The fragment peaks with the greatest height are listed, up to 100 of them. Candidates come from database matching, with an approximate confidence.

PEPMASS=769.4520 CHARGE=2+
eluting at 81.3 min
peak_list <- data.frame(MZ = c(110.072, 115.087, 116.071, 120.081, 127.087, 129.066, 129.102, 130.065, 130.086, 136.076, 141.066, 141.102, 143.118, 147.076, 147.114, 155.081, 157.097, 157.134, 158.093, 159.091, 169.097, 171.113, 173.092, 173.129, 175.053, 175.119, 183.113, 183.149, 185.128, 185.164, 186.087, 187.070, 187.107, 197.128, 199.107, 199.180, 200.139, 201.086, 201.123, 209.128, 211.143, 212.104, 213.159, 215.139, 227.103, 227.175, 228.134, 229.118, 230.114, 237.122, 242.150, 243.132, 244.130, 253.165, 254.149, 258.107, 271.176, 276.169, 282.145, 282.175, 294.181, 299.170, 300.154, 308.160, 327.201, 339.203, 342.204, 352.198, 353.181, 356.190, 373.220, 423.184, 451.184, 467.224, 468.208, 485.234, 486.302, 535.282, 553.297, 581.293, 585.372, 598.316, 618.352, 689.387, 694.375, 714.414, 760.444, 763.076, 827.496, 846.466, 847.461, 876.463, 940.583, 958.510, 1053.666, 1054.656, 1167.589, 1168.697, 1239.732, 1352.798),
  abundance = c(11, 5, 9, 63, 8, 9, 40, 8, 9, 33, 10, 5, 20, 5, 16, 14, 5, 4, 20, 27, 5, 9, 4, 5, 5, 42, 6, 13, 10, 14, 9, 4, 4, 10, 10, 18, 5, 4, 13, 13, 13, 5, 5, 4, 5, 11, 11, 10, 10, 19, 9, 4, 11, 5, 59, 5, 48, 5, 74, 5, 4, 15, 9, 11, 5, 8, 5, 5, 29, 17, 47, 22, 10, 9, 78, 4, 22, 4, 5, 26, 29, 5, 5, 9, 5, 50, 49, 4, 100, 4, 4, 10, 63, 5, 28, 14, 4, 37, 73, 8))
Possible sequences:
1. (cam)-QLADLIIEVLPTR, 25%
2. another sequence or form, 75%
Identified fragments:
LA-CO internal	157.134
a1	158.093
PT-CO internal	171.113
y1	175.119
LP-CO internal	183.149
LA internal	185.128
VL-CO internal	185.164
b1	186.087
AD internal	187.070
PT internal	199.107
LI-CO internal	199.180
DL-CO internal	201.123
LP internal	211.143
VL internal	213.159
IE-CO internal	215.139
LI internal	227.175
DL internal	229.118
IE internal	243.132
a2	271.176
y2	276.169
b2-NH3	282.145
b2	299.170
LAD internal	300.154
DLI internal	342.204
b3-H2O	352.198
b3-NH3	353.181
y3-NH3	356.190
y3	373.220
b4-H2O	467.224
b4-NH3	468.208
b4	485.234
y4	486.302
b5-NH3	581.293
y5	585.372
b5	598.316
b6-NH3	694.375
y6	714.414
p-H2O²⁺	760.444
y7	827.496
y8	940.583
y9	1053.666
y10	1168.697
y11	1239.732
y12	1352.798

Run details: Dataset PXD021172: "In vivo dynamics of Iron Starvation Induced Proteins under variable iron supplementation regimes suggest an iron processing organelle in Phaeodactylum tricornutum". The biological material was derived from Phaeodactylum tricornutum. Sample details: material: cells. Cleaved with trypsin. Mass spectrometer used: Q Exactive Plus.